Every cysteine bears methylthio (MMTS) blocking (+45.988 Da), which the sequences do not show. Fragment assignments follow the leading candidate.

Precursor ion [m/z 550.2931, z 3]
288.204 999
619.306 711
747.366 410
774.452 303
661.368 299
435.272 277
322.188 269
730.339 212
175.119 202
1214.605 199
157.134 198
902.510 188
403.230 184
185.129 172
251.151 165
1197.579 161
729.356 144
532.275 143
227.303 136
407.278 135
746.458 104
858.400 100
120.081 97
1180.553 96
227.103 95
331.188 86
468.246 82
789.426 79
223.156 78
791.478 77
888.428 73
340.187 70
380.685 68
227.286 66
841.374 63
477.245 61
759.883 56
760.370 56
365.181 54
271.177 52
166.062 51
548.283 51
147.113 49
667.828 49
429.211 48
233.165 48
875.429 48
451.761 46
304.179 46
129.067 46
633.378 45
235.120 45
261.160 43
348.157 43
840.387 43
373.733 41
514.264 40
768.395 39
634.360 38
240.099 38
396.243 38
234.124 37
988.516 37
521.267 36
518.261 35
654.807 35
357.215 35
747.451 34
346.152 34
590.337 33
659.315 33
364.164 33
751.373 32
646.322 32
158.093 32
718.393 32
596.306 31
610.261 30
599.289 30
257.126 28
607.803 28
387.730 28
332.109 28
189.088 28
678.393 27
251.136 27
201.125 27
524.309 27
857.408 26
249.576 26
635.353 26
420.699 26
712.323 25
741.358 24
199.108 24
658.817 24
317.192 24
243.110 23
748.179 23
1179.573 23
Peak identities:
157.134	a2
158.093	y1-NH3
175.119	y1
185.129	b2
199.108	int. PE-CO
223.156	int. LH-CO
227.103	int. PE
235.120	int. HP
251.151	int. LH
257.126	int. QQ
271.177	y2-NH3
288.204	y2
322.188	int. ALH
331.188	b6++
332.109	int. SED
340.187	int. PEL
346.152	int. HPE-H2O
364.164	int. HPE
365.181	y6-H2O++
387.730	b7++
403.230	y3
407.278	a4
429.211	y7-H2O++
435.272	b4
451.761	b8++
468.246	int. PELQ
477.245	int. LHPE
514.264	y4-H2O
532.275	y4
596.306	int. PELQQ
599.289	y10-NH3++
607.803	y10++
619.306	y5
633.378	a6
661.368	b6
667.828	y11-NH3++
729.356	y6-H2O
730.339	y6-NH3
746.458	a7
747.366	y6
759.883	y13-NH3++
768.395	y13++
774.452	b7
857.408	y7-H2O
858.400	y7-NH3
875.429	y7
902.510	b8
988.516	y8
1197.579	y10-NH3
1214.605	y10
Likeliest peptide: IALHPELQQSEDLR
Assignment confidence: almost certain
Formula: C71H117N21O24 | Theoretical neutral mass: 1647.8580 Da | Share of listed intensity explained: 76% | Bond coverage: 11 of 13 | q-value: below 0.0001 | Precursor neutral mass: 1647.857 Da | Order not shown by the fragments: L3-H4, P5-E6

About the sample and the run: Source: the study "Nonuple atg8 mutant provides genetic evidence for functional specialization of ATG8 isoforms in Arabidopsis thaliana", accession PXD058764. Derived from Arabidopsis thaliana. Experimental condition: strain: Col-0; material: seedlings, 7-day-old; extract: streptavidin pull-down of biotinylated proteins, on-bead trypsin digest. Proteolysis: trypsin. These are HCD spectra acquired on Orbitrap Exploris 480.